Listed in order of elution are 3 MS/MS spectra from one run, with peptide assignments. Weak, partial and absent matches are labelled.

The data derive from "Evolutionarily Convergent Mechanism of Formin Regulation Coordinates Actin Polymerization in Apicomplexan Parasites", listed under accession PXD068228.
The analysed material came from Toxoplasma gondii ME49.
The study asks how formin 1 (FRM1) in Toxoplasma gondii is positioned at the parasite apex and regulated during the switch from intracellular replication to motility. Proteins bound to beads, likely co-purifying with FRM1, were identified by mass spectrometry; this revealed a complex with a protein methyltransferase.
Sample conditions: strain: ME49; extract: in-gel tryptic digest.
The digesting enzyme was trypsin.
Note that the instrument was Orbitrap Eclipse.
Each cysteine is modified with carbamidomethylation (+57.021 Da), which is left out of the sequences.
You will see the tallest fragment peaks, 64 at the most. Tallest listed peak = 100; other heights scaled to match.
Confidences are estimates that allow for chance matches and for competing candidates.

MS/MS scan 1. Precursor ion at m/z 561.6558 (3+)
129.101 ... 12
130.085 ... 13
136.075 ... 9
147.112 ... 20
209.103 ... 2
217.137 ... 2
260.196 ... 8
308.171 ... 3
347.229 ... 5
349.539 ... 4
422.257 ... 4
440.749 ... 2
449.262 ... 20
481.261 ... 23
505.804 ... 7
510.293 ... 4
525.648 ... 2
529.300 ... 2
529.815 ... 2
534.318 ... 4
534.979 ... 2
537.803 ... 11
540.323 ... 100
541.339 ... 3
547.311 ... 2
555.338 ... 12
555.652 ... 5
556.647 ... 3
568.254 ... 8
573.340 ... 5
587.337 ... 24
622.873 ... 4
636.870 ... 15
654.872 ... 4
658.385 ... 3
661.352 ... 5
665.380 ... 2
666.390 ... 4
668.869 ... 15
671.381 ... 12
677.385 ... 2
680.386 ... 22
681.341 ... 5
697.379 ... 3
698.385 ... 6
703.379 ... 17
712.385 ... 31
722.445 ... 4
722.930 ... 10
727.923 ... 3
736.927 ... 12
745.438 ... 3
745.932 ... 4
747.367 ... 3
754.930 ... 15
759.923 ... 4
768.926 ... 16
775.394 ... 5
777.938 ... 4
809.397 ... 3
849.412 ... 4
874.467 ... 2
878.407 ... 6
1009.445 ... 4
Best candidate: RK(me3)TVTAM(ox)DIVYSLK
Posterior probability: 35%
Other candidates: none found
Neutral mass: 1681.946 Da
Peaks accounted for:
129.101 ... 12 y1-H2O
130.085 ... 13 y1-NH3
136.075 ... 9 imm(Y)
147.112 ... 20 y1
209.103 ... 2 unassigned
217.137 ... 2 unassigned
260.196 ... 8 y2
308.171 ... 3 unassigned
347.229 ... 5 y3
349.539 ... 4 unassigned
422.257 ... 4 unassigned
440.749 ... 2 unassigned
449.262 ... 20 unassigned
481.261 ... 23 b8 2+
505.804 ... 7 unassigned
510.293 ... 4 y4
525.648 ... 2 unassigned
529.300 ... 2 unassigned
529.815 ... 2 unassigned
534.318 ... 4 unassigned
534.979 ... 2 unassigned
537.803 ... 11 b9 2+
540.323 ... 100 prec-CH4SO 3+
541.339 ... 3 unassigned
547.311 ... 2 unassigned
555.338 ... 12 unassigned
555.652 ... 5 prec-H2O 3+
556.647 ... 3 unassigned
568.254 ... 8 unassigned
573.340 ... 5 unassigned
587.337 ... 24 b10 2+
622.873 ... 4 unassigned
636.870 ... 15 unassigned
654.872 ... 4 unassigned
658.385 ... 3 unassigned
661.352 ... 5 unassigned
665.380 ... 2 unassigned
666.390 ... 4 unassigned
668.869 ... 15 b11 2+
671.381 ... 12 unassigned
677.385 ... 2 unassigned
680.386 ... 22 unassigned
681.341 ... 5 unassigned
697.379 ... 3 unassigned
698.385 ... 6 unassigned
703.379 ... 17 b12-H2O 2+
712.385 ... 31 b12 2+
722.445 ... 4 y6
722.930 ... 10 unassigned
727.923 ... 3 unassigned
736.927 ... 12 unassigned
745.438 ... 3 unassigned
745.932 ... 4 unassigned
747.367 ... 3 unassigned
754.930 ... 15 y13-H2O 2+
759.923 ... 4 b13-H2O 2+
768.926 ... 16 b13 2+
775.394 ... 5 unassigned
777.938 ... 4 unassigned
809.397 ... 3 unassigned
849.412 ... 4 unassigned
874.467 ... 2 unassigned
878.407 ... 6 unassigned
1009.445 ... 4 unassigned

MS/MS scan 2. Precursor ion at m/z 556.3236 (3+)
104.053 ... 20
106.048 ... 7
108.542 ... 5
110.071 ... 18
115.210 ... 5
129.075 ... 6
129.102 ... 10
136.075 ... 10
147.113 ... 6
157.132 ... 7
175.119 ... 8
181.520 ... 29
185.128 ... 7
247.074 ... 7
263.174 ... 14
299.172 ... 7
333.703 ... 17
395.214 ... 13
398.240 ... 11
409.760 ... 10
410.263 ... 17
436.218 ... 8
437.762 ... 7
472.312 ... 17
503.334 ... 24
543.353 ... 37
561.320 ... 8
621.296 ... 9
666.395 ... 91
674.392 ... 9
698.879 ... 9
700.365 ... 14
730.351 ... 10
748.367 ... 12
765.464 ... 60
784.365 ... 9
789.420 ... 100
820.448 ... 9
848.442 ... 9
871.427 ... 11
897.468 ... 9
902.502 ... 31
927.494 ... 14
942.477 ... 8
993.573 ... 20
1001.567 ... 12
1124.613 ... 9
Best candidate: K(me3)TVTAMDIVYSLKR
Posterior probability: 65%
Other candidates: none found
Neutral mass: 1665.949 Da
Peaks accounted for:
104.053 ... 20 imm(M)
106.048 ... 7 unassigned
108.542 ... 5 unassigned
110.071 ... 18 unassigned
115.210 ... 5 unassigned
129.075 ... 6 unassigned
129.102 ... 10 unassigned
136.075 ... 10 imm(Y)
147.113 ... 6 unassigned
157.132 ... 7 unassigned
175.119 ... 8 y1
181.520 ... 29 unassigned
185.128 ... 7 unassigned
247.074 ... 7 int. MD
263.174 ... 14 b5-H2O 2+
299.172 ... 7 unassigned
333.703 ... 17 y5 2+
395.214 ... 13 b7 2+
398.240 ... 11 unassigned
409.760 ... 10 unassigned
410.263 ... 17 unassigned
436.218 ... 8 unassigned
437.762 ... 7 unassigned
472.312 ... 17 b4
503.334 ... 24 y4
543.353 ... 37 b5
561.320 ... 8 unassigned
621.296 ... 9 unassigned
666.395 ... 91 y5
674.392 ... 9 b6
698.879 ... 9 unassigned
700.365 ... 14 unassigned
730.351 ... 10 unassigned
748.367 ... 12 unassigned
765.464 ... 60 y6
784.365 ... 9 unassigned
789.420 ... 100 b7
820.448 ... 9 unassigned
848.442 ... 9 unassigned
871.427 ... 11 unassigned
897.468 ... 9 unassigned
902.502 ... 31 b8
927.494 ... 14 unassigned
942.477 ... 8 unassigned
993.573 ... 20 y8
1001.567 ... 12 b9
1124.613 ... 9 y9

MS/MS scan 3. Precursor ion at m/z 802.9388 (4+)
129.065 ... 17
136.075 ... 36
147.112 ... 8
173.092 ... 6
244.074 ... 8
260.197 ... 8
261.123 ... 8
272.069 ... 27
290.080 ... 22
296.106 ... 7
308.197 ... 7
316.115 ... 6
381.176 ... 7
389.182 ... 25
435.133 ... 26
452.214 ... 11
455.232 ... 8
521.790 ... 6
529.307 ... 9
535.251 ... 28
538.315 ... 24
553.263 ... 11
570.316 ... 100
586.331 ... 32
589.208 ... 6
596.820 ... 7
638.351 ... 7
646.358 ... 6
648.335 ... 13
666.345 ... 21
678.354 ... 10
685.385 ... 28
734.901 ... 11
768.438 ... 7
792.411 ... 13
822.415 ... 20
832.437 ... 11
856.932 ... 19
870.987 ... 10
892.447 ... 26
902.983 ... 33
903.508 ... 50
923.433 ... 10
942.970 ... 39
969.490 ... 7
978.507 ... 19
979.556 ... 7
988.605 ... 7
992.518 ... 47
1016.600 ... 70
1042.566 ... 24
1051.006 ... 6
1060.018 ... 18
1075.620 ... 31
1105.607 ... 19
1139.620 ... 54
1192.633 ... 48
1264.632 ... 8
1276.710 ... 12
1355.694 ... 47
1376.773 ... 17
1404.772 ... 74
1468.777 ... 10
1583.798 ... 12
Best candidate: YVEK(me3)VIEIPYQPPDAATLPPLM(ox)VGGLPSR
Posterior probability: 35%
Other candidates: none found
Neutral mass: 3207.726 Da
Peaks accounted for:
129.065 ... 17 unassigned
136.075 ... 36 imm(Y)
147.112 ... 8 unassigned
173.092 ... 6 unassigned
244.074 ... 8 unassigned
260.197 ... 8 unassigned
261.123 ... 8 unassigned
272.069 ... 27 unassigned
290.080 ... 22 unassigned
296.106 ... 7 unassigned
308.197 ... 7 int. LPP
316.115 ... 6 unassigned
381.176 ... 7 int. PPDA
389.182 ... 25 int. PYQ
435.133 ... 26 unassigned
452.214 ... 11 int. PPDAA
455.232 ... 8 int. PPLM(ox)
521.790 ... 6 y10 2+
529.307 ... 9 y5
535.251 ... 28 unassigned
538.315 ... 24 y11-CH4SO 2+
553.263 ... 11 int. PPDAAT
570.316 ... 100 y11 2+
586.331 ... 32 y6
589.208 ... 6 unassigned
596.820 ... 7 unassigned
638.351 ... 7 unassigned
646.358 ... 6 unassigned
648.335 ... 13 unassigned
666.345 ... 21 unassigned
678.354 ... 10 unassigned
685.385 ... 28 unassigned
734.901 ... 11 unassigned
768.438 ... 7 y8-CH4SO
792.411 ... 13 unassigned
822.415 ... 20 unassigned
832.437 ... 11 y8
856.932 ... 19 unassigned
870.987 ... 10 y18-CH4SO 2+
892.447 ... 26 unassigned
902.983 ... 33 y18 2+
903.508 ... 50 b7
923.433 ... 10 unassigned
942.970 ... 39 unassigned
969.490 ... 7 unassigned
978.507 ... 19 unassigned
979.556 ... 7 unassigned
988.605 ... 7 a8
992.518 ... 47 unassigned
1016.600 ... 70 b8
1042.566 ... 24 y10
1051.006 ... 6 unassigned
1060.018 ... 18 unassigned
1075.620 ... 31 y11-CH4SO
1105.607 ... 19 unassigned
1139.620 ... 54 y11
1192.633 ... 48 unassigned
1264.632 ... 8 unassigned
1276.710 ... 12 b10
1355.694 ... 47 unassigned
1376.773 ... 17 a11
1404.772 ... 74 b11
1468.777 ... 10 unassigned
1583.798 ... 12 unassigned